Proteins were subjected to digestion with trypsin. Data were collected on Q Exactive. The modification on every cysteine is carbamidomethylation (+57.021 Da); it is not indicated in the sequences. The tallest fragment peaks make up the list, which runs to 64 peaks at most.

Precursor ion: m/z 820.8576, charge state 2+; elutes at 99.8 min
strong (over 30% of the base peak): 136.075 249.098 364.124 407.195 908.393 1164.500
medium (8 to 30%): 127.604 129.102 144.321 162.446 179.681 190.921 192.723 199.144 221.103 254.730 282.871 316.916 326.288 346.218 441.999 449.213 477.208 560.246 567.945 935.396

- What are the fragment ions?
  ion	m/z
y3	407.195
y7	935.396
y9	1164.500
b2	249.098
b3	364.124
b4	477.208
b8	908.393
y1-18	129.102
b5-18	560.246
a2	221.103
a4	449.213
immonium Y	136.075

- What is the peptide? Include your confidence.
  - [Gln->pyro-Glu]-QHDLTQMAYYMEK, 99%

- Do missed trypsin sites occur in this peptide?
  Missed sites: 0.